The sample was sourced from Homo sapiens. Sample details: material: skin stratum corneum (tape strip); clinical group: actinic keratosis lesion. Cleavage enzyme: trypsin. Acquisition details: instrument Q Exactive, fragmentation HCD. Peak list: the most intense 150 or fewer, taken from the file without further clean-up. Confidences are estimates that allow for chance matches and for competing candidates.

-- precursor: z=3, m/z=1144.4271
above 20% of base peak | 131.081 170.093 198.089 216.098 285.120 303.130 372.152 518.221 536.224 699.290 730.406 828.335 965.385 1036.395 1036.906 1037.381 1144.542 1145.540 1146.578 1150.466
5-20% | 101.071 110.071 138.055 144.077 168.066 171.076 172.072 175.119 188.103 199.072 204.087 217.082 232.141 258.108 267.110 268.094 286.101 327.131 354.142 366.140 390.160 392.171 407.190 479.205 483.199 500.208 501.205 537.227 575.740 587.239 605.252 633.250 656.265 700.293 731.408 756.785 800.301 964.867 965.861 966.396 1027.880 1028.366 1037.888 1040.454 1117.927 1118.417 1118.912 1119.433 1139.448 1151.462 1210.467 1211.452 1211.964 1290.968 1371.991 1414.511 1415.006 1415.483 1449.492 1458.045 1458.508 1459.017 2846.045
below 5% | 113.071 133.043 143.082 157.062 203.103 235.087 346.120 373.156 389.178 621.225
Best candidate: [Carbamidomethyl]-TGSSQSSC[Carbamidomethyl]C[Carbamidomethyl]GQYGSGGSQSC[Carbamidomethyl]SNGQHEYGSC[Carbamidomethyl]GR
Confidence: 40%
Observed mass: 3430.259 Da
Labelled peaks: 101.071 Imm-Q, 110.071 Imm-H, 131.081 a1, 133.043 Imm-C(cam), 144.077 int(NG-CO), 172.072 int(NG), 175.119 y1, 188.103 a2, 198.089 b2-H2O, 216.098 b2, 232.141 y2, 267.110 int(HE), 285.120 b3-H2O, 303.130 b3, 346.120 int(C[Carbamidomethyl]GQ), 372.152 b4-H2O, 373.156 b4-H2O isotope, 390.160 b4, 392.171 y3, 479.205 y4, 483.199 y8++, 500.208 b5-H2O, 518.221 b5, 536.224 y5, 537.227 y5 isotope, 575.740 y10++, 587.239 b6-H2O, 605.252 b6, 699.290 y6, 700.293 y6 isotope, 828.335 y7, 965.385 y8, 966.396 y8 isotope, 1027.880 y20-NH3++, 1036.395 y20++, 1117.927 y21++, 1150.466 y10, 1151.462 y10 isotope, 1210.467 y23++